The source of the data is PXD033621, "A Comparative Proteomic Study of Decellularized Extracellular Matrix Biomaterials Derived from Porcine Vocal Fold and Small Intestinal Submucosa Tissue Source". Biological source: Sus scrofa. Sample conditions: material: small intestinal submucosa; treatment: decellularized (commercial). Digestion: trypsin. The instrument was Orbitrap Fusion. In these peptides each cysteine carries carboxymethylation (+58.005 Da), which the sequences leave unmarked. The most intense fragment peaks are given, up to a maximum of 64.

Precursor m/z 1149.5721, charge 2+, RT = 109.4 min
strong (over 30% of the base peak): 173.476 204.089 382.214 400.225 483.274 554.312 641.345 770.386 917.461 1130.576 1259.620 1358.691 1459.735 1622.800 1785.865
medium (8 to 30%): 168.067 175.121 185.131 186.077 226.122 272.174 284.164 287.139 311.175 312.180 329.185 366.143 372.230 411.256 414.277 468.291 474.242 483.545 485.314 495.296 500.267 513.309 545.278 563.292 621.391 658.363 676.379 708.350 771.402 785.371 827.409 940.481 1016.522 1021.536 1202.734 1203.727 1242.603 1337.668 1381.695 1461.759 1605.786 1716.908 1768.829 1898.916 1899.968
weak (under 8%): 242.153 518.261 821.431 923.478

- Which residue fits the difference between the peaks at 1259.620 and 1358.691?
  gap=99.071; residue=valine (V); residue mass=99.068

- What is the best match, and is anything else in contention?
  ALGSAIYYTVENVFESAPNPR
Estimated confidence: 99%

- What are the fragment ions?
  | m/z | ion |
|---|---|
| 175.121 | y1 |
| 272.174 | y2 |
| 483.274 | y4 |
| 554.312 | y5 |
| 641.345 | y6 |
| 770.386 | y7 |
| 917.461 | y8 |
| 1016.522 | y9 |
| 1130.576 | y10 |
| 1259.620 | y11 |
| 1358.691 | y12 |
| 1459.735 | y13 |
| 1622.800 | y14 |
| 1785.865 | y15 |
| 185.131 | b2 |
| 242.153 | b3 |
| 329.185 | b4 |
| 400.225 | b5 |
| 513.309 | b6 |
| 676.379 | b7 |
| 940.481 | b9 |
| 1242.603 | y11-NH3 |
| 1605.786 | y14-NH3 |
| 1768.829 | y15-NH3 |
| 311.175 | b4-H2O |
| 382.214 | b5-H2O |
| 495.296 | b6-H2O |
| 658.363 | b7-H2O |
| 821.431 | b8-H2O |
| 1021.536 | b10-H2O |
| 372.230 | a5 |
| 485.314 | a6 |

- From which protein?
  Collagen alpha-3(VI) chain (A0A8D0SRC2), residues 2485 to 2505; the same sequence is also encoded elsewhere (other genes: 18).

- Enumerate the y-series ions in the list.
  y1, y2, y4, y5, y6, y7, y8, y9, y10, y11, y12, y13, y14 and y15.

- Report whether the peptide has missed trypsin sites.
  Zero missed sites.

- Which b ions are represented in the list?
  b2, b3, b4, b5, b6, b7 and b9.